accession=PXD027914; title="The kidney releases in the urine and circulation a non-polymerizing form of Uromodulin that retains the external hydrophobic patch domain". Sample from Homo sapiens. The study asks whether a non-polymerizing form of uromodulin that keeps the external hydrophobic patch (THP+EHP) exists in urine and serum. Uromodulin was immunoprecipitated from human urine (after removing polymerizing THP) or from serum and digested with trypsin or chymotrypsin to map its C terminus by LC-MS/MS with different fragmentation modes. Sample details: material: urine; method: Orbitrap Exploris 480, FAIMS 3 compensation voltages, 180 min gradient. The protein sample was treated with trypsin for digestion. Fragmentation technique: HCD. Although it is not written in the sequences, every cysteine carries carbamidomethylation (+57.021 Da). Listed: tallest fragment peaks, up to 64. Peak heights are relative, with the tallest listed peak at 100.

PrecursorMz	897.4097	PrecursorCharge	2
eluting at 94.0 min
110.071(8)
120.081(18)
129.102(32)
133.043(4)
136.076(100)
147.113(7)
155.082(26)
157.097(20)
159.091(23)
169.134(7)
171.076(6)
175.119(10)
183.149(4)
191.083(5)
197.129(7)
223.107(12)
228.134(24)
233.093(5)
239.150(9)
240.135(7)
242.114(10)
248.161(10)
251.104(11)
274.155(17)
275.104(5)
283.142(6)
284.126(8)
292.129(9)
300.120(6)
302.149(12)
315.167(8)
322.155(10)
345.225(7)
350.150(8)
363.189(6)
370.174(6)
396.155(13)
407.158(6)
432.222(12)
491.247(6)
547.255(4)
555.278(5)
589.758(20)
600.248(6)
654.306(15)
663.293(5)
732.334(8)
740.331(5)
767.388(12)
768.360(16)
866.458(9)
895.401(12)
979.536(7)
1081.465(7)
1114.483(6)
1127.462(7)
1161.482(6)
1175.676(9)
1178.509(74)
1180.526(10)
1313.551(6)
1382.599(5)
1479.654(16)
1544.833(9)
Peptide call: [Carbamyl]-LASPGFPGEYANDQER
Match probability: 85%
Lower-ranked matches: another sequence or form 15%
Theoretical neutral mass: 1792.8016 Da | Error: +1.8 ppm | Cleavages seen: 12 of 15 | Protein: Mannan-binding lectin serine protease 2 (MASP2, O00187) | Position in protein: 30-45 | Measured neutral mass: 1792.805 Da
Peaks accounted for:
110.071(8) unknown
120.081(18) F immonium
129.102(32) a1
133.043(4) unknown
136.076(100) Y immonium
147.113(7) unknown
155.082(26) PG internal
157.097(20) b1
159.091(23) unknown
169.134(7) unknown
171.076(6) unknown
175.119(10) y1
183.149(4) unknown
191.083(5) unknown
197.129(7) unknown
223.107(12) unknown
228.134(24) b2
233.093(5) unknown
239.150(9) unknown
240.135(7) unknown
242.114(10) SPG internal
248.161(10) unknown
251.104(11) unknown
274.155(17) unknown
275.104(5) unknown
283.142(6) unknown
284.126(8) PGE internal
292.129(9) unknown
300.120(6) unknown
302.149(12) PGF internal
315.167(8) b3
322.155(10) unknown
345.225(7) unknown
350.150(8) unknown
363.189(6) unknown
370.174(6) unknown
396.155(13) unknown
407.158(6) unknown
432.222(12) y3
491.247(6) unknown
547.255(4) y4
555.278(5) unknown
589.758(20) y10^2+
600.248(6) unknown
654.306(15) unknown
663.293(5) y11^2+
732.334(8) y6
740.331(5) y13^2+
767.388(12) unknown
768.360(16) unknown
866.458(9) unknown
895.401(12) y7
979.536(7) unknown
1081.465(7) y9
1114.483(6) unknown
1127.462(7) unknown
1161.482(6) y10-17
1175.676(9) unknown
1178.509(74) y10
1180.526(10) unknown
1313.551(6) unknown
1382.599(5) y12
1479.654(16) y13
1544.833(9) unknown